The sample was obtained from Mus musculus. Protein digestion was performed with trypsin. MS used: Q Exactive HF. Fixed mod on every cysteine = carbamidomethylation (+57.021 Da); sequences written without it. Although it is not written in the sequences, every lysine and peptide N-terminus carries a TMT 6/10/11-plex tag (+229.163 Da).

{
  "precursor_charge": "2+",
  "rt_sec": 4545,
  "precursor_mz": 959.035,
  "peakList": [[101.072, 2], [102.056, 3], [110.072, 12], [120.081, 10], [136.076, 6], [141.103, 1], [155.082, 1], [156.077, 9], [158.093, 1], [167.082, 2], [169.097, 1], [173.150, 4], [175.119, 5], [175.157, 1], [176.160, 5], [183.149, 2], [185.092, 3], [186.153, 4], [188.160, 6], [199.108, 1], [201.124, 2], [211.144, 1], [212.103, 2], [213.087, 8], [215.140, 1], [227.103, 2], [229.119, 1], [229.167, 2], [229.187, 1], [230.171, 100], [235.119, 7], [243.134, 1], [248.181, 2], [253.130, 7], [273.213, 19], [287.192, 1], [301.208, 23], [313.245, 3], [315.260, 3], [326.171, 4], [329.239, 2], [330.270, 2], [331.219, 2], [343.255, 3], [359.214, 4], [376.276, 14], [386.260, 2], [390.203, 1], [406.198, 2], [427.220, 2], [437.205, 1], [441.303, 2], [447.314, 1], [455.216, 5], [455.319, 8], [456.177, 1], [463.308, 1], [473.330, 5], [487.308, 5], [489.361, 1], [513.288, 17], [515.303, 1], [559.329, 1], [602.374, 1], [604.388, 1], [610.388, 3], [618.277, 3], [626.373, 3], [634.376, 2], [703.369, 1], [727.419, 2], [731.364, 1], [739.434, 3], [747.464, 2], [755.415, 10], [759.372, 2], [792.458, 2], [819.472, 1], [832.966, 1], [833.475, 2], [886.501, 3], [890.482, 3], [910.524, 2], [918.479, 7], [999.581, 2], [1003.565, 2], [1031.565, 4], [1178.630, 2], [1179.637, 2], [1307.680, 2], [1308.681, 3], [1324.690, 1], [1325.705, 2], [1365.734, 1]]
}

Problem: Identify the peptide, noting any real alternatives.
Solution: APDLEYLFEKPH
Match confidence: 99%

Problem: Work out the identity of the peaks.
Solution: y1 156.077, y2 253.130, y3 610.388, y4 739.434, y5 886.501, y6 999.581, b1 301.208, b3 513.288, b4 626.373, b5 755.415, b6 918.479, b7 1031.565, b8 1178.630, b9 1307.680, b10^2 832.966, y2-H2O 235.119, a1 273.213, a5 727.419, a6 890.482, a7 1003.565, internal PDL 326.171, internal LFE 390.203, internal LEY 406.198, internal PDLE 455.216, internal PDLEY 618.277, internal FEK 634.376, internal PDLEYL 731.364, internal LFEK 747.464, immonium E 102.056, immonium H 110.072, immonium F 120.081, immonium Y 136.076, whole tag 230.171, b8 iso1 1179.637, b9 iso1 1308.681

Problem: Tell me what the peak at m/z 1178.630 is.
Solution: At m/z 1178.630 the ion is b8, which denotes the first 8 residues (APDLEYLF), charge 1+.

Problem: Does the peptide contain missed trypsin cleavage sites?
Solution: The peptide contains none.